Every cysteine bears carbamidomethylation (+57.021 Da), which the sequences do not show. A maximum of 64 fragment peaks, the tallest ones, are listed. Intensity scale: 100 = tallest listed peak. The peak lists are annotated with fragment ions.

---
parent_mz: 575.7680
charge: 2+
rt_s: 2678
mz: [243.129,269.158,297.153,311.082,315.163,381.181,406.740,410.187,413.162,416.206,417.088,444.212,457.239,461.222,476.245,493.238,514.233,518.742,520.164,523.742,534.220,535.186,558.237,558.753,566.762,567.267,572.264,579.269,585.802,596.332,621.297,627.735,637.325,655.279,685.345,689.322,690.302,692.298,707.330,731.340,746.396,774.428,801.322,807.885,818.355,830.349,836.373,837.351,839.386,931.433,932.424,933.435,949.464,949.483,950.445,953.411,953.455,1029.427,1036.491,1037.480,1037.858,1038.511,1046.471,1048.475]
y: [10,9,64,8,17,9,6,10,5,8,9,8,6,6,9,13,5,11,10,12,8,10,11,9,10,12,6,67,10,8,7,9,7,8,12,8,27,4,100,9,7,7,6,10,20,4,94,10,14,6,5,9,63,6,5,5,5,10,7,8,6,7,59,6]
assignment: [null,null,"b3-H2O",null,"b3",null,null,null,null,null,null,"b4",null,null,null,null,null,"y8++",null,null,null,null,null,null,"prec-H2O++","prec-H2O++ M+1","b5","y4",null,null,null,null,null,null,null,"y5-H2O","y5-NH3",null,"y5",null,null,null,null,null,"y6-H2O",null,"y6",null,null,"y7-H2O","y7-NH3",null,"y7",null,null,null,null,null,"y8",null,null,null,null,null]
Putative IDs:
1) NSLEQSMWR, secure
Calculated mass: 1149.5237 Da
Mass error: -1.9 ppm
Intensity explained: 55%
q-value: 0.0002
Precursor neutral mass: 1149.521 Da
Stretches of unproven order: S6-R9

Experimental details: This sample is of Flavobacterium johnsoniae origin. Sample conditions: medium: CYE medium. The enzyme used for digestion was trypsin. The instrument in this experiment was timsTOF Pro.